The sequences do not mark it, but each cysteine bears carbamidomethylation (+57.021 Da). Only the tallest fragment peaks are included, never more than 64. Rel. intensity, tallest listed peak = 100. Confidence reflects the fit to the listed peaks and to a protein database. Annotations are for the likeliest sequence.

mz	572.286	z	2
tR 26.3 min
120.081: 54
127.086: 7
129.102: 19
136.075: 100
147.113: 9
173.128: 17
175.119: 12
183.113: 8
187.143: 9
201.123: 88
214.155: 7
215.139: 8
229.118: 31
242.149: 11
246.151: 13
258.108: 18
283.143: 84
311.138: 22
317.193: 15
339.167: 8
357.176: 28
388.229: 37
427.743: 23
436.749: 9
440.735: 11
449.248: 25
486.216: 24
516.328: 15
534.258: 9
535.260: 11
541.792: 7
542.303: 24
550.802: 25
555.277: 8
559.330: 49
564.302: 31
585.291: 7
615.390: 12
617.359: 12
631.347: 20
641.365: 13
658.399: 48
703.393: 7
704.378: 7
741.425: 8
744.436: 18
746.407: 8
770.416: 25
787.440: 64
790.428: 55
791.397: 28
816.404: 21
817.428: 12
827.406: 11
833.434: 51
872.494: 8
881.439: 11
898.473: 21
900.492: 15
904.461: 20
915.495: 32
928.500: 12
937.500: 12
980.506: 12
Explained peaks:
- 147.113: y1 +K
- 617.359: y5
- 746.407: y6 +E
- 833.434: y7 +S
- 980.506: y8 +F
- 311.138: b2 +YF
- 129.102: y1-H2O
- 816.404: y7-NH3
- 283.143: a2
- 120.081: Imm-F
- 136.075: Imm-Y
Candidate: YFSEADK[Carbamyl]IK (prob. 0.75)

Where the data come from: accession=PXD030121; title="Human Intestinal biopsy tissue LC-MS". The sample comes from Homo sapiens. Experimental condition: material: colon biopsy tissue; clinical group: severe ulcerative colitis; treatment: none (no infliximab history). enzyme=trypsin. Recorded with HCD fragmentation (instrument: Orbitrap Exploris 480).